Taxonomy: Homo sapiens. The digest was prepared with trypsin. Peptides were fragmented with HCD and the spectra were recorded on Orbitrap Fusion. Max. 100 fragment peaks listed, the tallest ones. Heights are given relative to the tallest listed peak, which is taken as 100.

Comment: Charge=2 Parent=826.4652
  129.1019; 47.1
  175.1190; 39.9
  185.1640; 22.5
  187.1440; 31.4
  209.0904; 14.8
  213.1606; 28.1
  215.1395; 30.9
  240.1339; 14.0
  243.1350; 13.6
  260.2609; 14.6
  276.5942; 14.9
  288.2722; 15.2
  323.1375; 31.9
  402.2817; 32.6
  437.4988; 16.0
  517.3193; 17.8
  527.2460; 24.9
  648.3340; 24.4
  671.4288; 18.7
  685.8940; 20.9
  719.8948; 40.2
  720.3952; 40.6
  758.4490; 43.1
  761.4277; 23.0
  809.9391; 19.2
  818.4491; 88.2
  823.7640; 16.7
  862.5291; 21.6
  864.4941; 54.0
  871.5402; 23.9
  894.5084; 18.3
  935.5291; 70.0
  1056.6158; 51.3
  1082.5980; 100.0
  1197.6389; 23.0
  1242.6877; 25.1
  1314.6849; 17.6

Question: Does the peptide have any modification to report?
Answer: Nope.

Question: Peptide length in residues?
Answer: Its length is 14 residues.

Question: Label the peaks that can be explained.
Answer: y1 = 175.1190, a2 = 185.1640, b2 = 213.1606, y3 = 402.2817, y12++ = 720.3952, y7 = 864.4941, y8 = 935.5291, y9 = 1082.5980

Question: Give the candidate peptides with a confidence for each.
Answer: VLNDKFASFIDKVR
Chance of being right: 99%

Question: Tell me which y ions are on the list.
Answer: y1, y3, y7, y8, y9 and y12.